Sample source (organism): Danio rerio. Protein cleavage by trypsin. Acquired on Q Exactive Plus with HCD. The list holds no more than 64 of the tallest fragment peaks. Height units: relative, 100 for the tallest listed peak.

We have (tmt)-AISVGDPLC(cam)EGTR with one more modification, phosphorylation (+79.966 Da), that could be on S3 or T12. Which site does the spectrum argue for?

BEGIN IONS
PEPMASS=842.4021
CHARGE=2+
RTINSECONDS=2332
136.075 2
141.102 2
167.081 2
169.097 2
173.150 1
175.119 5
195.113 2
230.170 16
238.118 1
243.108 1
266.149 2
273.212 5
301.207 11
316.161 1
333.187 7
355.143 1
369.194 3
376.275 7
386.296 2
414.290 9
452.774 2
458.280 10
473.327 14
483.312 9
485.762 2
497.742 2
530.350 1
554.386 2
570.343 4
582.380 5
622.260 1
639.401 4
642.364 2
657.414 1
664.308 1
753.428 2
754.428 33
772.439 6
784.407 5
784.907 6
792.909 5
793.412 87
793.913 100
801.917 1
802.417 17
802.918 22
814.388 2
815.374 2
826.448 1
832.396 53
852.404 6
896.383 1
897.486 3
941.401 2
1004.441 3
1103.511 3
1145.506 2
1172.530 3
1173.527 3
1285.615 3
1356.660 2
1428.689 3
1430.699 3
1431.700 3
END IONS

The signal assigned to y3 at 333.187, y7 at 832.396 and b6 at 852.404 is compatible with S3 and not with T12. The modification is placed on S3, which gives (tmt)-AIS(ph)VGDPLC(cam)EGTR.

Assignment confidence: 0.99
Identified fragments: 175.119 y1; 333.187 y3; 622.260 y5; 832.396 y7; 1004.441 y9; 1103.511 y10; 301.207 b1; 414.290 b2; 852.404 b6; 316.161 y3-NH3; 814.388 y7-H2O; 815.374 y7-NH3; 1172.530 y11-H3PO4; 1285.615 y12-H3PO4; 483.312 b3-H3PO4; 582.380 b4-H3PO4; 639.401 b5-H3PO4; 754.428 b6-H3PO4; 273.212 a1; 386.296 a2; 793.412 precursor-H3PO4++; 230.170 whole tag; 793.913 precursor-H3PO4++ isotope; 1173.527 y11-H3PO4 isotope